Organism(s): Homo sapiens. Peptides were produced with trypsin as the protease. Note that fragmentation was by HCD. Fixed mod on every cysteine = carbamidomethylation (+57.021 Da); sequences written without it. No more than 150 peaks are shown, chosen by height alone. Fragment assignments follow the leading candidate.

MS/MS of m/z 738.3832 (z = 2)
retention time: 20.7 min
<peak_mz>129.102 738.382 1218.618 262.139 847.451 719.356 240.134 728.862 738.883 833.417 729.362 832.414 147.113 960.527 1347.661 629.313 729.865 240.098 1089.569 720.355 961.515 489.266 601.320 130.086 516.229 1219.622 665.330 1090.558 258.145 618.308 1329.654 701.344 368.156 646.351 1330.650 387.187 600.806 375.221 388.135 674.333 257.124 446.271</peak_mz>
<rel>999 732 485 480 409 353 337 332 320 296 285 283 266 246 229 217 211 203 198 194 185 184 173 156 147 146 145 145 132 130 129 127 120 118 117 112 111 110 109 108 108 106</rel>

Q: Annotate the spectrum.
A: y1 (147.113); y2 (262.139); y3 (375.221); y4 (489.266); y5 (618.308); y6 (719.356); y7 (847.451); y8 (960.527); y9 (1089.569); y10 (1218.618); y11 (1347.661); y11^2 (674.333); b2 (258.145); b3 (387.187); b4 (516.229); b5 (629.313); b11 (1329.654); b11^2 (665.330); y1-H2O (129.102); y1-NH3 (130.086); y6-H2O (701.344); y10-H2O^2 (600.806); b2-H2O (240.134); a5 (601.320); precursor^2 (738.382); int. EEE (388.135); y6 iso1 (720.355); precursor^2 iso1 (738.883); y10 iso1 (1219.622); b11 iso1 (1330.650)

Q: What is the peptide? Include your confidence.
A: KEEEIKTENLDK
Probability: 99%
Other candidates: nothing close

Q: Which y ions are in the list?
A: y1, y2, y3, y4, y5, y6, y7, y8, y9, y10 and y11.

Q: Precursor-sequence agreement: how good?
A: We calculate m/z 738.3830, so the error is +0.2 ppm.

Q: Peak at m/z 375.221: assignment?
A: The peak at m/z 375.221 is y3: the last 3 residues (LDK), charge 1+.